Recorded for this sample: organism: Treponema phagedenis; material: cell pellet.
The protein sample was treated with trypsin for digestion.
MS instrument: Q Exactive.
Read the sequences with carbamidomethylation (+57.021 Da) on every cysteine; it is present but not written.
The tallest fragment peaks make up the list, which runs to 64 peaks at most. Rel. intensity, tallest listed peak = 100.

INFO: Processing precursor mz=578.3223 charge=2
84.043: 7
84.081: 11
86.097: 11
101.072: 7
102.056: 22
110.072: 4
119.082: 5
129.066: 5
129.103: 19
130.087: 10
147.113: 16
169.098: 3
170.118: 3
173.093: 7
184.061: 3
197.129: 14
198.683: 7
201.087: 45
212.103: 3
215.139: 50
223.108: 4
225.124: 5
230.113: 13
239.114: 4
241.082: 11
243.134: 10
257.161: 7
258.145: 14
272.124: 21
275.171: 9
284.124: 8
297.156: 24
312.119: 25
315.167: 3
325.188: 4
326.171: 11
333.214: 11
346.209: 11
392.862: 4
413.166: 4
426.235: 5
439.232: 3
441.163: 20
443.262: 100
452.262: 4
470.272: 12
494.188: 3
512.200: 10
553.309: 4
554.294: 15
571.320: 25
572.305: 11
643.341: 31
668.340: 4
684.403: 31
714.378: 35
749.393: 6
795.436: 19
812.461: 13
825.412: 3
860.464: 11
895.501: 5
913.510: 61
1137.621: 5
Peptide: EITQITHSVK
Reliability: confident
Other candidates: -
PTMs: none | Chemical formula: C50H86N14O17 | Monoisotopic mass: 1154.6295 Da | Mass error: +0.4 ppm | Explained intensity: 43% | Bond coverage: 7 of 9 | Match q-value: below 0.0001 | Observed mass: 1154.630 Da | Order not fixed by the main ion series: E1-I2, S8-V9
Annotation: 84.043 [immonium E-H2O] | 84.081 [immonium K-NH3] | 86.097 [immonium L/I] | 101.072 [immonium Q] | 102.056 [a1] | 110.072 [immonium H] | 129.103 [y1-H2O] | 130.087 [y1-NH3] | 147.113 [y1] | 215.139 [a2] | 225.124 [b2-H2O] | 243.134 [b2] | 326.171 [b3-H2O] | 333.214 [y3] | 439.232 [internal ITHS] | 452.262 [y4-H2O] | 470.272 [y4] | 553.309 [y5-H2O] | 554.294 [y5-NH3] | 571.320 [y5] | 684.403 [y6] | 795.436 [y7-NH3] | 812.461 [y7] | 895.501 [y8-H2O] | 913.510 [y8]